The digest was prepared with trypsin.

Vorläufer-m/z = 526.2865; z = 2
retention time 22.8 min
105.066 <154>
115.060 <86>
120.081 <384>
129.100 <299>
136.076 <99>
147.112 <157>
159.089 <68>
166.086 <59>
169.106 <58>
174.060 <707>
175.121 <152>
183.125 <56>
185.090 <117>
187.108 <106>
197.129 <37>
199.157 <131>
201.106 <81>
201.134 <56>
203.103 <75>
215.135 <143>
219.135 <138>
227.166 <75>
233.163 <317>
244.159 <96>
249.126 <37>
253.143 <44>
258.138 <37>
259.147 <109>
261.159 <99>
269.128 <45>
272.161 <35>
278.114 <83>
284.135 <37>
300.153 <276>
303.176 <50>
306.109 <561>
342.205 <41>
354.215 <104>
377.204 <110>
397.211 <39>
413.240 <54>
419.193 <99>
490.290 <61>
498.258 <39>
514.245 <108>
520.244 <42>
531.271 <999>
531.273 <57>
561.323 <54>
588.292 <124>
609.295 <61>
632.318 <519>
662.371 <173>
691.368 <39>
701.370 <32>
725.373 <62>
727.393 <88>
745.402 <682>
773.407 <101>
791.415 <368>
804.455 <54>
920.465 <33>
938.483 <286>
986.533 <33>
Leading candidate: IFETALTEK
Match confidence: high
Modifications: none
Formula: C48H78N10O16
Mass error: -1.2 ppm
Bonds covered: 7 of 8
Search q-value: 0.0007
Residues the ladder does not order: T7-E8
Fragment annotation: 120.081 immonium F, 147.112 y1, 233.163 a2, 261.159 b2, 272.161 y5-H2O++, 377.204 y3, 490.290 y4, 561.323 y5, 662.371 y6, 773.407 y7-H2O, 791.415 y7, 920.465 y8-H2O, 938.483 y8